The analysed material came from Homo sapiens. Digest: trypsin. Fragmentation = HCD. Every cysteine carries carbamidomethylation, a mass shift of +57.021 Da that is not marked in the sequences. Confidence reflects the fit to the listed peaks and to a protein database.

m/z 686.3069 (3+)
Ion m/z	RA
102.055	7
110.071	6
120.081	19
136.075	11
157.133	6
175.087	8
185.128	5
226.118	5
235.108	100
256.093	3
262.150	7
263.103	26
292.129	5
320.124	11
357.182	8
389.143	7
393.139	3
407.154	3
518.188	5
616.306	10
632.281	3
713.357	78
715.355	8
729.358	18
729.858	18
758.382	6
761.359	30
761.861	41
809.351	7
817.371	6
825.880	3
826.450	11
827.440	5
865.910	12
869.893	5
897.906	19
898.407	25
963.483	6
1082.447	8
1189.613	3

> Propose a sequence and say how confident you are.
* DFGSEPQM[Oxidation]ADHLPPQESR, firm, 99%

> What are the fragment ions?
a2 (235.108) | y6 (713.357) | y13^2 iso1 (761.861) | y13^2 (761.359) | b2 (263.103) | y16^2 iso1 (898.407) | y16^2 (897.906) | immonium F (120.081) | y13-64^2 iso1 (729.858) | y13-64^2 (729.358) | y16-64^2 (865.910) | b3 (320.124) | y5 (616.306) | y6^2 (357.182) | immonium E (102.055) | b4-18 (389.143) | y2 (262.150) | immonium H (110.071) | y14-17^2 (817.371) | b5-18 (518.188) | internal PQ (226.118) | a3 (292.129) | b4 (407.154) | y14^2 (825.880)